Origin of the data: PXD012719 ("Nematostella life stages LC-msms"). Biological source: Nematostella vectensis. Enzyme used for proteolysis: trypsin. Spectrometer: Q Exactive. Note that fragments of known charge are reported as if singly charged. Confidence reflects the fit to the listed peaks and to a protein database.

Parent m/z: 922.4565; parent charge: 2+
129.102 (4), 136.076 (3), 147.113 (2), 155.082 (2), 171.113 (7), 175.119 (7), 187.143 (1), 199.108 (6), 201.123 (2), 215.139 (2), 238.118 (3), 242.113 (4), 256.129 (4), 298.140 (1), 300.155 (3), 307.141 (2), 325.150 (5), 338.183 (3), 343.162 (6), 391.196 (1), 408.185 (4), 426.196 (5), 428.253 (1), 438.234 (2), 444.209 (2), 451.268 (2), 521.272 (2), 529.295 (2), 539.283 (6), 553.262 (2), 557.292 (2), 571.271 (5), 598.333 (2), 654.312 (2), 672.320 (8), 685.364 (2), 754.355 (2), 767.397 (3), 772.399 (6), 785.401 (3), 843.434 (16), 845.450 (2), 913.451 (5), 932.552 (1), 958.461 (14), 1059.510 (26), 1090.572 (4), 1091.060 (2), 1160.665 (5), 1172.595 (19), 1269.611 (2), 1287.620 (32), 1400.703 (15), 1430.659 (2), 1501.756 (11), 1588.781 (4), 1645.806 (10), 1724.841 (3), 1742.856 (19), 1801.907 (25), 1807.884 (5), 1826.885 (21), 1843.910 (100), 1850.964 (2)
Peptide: TPGSTLDLTDASSFLYR (prob. 99%)
PTMs: none
Precursor mass error: -0.8 ppm
Bonds covered: 16 of 16
Protein: Tetratricopeptide repeat protein 38 (NEMVEDRAFT_v1g157950, A7RFK6)
Observed mass: 1842.898 Da
Order not shown by the fragments: none
Fragment annotation: 136.076 imm. Y, 155.082 int PG, 171.113 a2, 175.119 y1, 187.143 int TL-CO, 199.108 b2, 215.139 int TL, 238.118 b3-H2O, 242.113 int PGS, 256.129 b3, 325.150 b4-H2O, 338.183 y2, 343.162 b4, 426.196 b5-H2O, 444.209 b5, 451.268 y3, 529.295 a6, 539.283 b6-H2O, 557.292 b6, 571.271 int PGSTLD, 598.333 y4, 654.312 b7-H2O, 672.320 b7, 685.364 y5, 767.397 b8-H2O, 772.399 y6, 785.401 b8, 843.434 y7, 913.451 p-H2O++, 958.461 y8, 1059.510 y9, 1172.595 y10, 1269.611 y11-H2O, 1287.620 y11, 1400.703 y12, 1501.756 y13, 1588.781 y14, 1645.806 y15, 1724.841 y16-H2O, 1742.856 y16, 1843.910 p